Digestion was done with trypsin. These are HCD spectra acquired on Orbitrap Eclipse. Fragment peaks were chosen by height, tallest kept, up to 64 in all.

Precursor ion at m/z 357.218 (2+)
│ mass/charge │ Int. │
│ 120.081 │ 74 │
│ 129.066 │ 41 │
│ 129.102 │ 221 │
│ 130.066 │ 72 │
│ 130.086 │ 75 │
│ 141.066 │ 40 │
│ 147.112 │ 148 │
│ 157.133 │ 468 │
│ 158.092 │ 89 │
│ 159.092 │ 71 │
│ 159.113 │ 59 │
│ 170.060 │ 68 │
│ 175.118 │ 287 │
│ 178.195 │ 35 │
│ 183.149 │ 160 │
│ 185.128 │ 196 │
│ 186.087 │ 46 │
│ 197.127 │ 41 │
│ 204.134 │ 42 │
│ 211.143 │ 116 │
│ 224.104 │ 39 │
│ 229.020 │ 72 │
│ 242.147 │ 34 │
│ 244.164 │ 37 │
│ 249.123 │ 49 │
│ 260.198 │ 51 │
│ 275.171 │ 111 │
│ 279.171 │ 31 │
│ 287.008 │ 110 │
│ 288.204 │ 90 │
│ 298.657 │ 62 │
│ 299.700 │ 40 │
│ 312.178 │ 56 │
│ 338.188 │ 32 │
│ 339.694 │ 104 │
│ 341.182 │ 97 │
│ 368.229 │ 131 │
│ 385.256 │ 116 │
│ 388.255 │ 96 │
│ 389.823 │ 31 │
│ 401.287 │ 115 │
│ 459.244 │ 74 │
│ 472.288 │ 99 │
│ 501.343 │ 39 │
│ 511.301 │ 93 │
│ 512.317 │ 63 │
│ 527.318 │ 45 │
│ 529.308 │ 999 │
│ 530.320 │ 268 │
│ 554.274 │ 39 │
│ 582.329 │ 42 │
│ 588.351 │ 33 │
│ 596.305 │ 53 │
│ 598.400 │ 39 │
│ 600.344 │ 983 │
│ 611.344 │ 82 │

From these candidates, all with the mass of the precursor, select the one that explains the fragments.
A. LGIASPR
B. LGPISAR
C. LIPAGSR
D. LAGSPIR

D fits best. b and y ions matched: 2 for A, 2 for B, 2 for C and 8 for D.

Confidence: almost certain
Annotation:
529.308	y5
600.344	y6
157.133	a2
175.118	y1
185.128	b2
183.149	internal-PI-CO
368.229	y3-NH3
385.256	y3
211.143	internal-PI
472.288	y4
511.301	y5-H2O
288.204	y2
158.092	y1-NH3
582.329	y6-H2O
129.066	internal-AG
242.147	b3